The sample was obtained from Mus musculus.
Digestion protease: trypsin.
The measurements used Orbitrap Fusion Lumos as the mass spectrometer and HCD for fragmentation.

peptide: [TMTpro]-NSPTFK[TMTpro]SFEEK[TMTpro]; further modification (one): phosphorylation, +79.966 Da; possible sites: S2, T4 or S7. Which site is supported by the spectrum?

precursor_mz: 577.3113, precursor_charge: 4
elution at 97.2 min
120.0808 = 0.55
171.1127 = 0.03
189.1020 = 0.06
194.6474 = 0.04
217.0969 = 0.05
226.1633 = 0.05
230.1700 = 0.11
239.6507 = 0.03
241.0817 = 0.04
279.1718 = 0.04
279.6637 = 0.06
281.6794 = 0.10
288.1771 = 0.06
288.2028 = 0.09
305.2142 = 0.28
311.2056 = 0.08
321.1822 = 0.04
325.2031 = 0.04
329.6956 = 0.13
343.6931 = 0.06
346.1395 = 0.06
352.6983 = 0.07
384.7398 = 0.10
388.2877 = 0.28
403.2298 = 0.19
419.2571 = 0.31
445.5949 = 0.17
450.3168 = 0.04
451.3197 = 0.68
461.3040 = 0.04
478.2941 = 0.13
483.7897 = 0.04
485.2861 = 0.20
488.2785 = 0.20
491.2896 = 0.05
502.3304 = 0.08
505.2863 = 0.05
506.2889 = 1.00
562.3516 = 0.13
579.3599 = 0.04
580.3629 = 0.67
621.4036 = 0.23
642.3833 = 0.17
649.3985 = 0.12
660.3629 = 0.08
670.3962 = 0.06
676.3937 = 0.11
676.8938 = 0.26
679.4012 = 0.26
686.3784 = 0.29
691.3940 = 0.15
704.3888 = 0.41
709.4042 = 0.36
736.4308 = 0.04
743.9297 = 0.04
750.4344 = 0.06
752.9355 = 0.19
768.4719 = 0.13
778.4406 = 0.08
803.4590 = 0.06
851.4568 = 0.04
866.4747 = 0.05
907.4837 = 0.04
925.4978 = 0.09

S7 is the modified position, so the peptide reads [TMTpro]-NSPTFK[TMTpro]S[Phospho]FEEK[TMTpro]. The assignment to S7 agrees with b6++ at 642.3833, b4 at 704.3888 and b5 at 851.4568, while the assignment to T4 does not. The site that agrees with b2 at 506.2889, b6++ at 642.3833 and b4 at 704.3888 is S7 and not S2.

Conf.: very high, 99%
Assigned peaks:
451.3197: y1
226.1633: y1++
580.3629: y2
709.4042: y3
419.2571: b1
506.2889: b2
704.3888: b4
851.4568: b5
642.3833: b6++
562.3516: y2-H2O
281.6794: y2-H2O++
691.3940: y3-H2O
925.4978: y5-H3PO4
679.4012: y6-H3PO4++
752.9355: y7-H3PO4++
803.4590: y8-H3PO4++
488.2785: b2-H2O
686.3784: b4-H2O
676.8938: b7-H3PO4++
750.4344: b8-H3PO4++
478.2941: a2
676.3937: a4
120.0808: imm(F)
305.2142: tag ion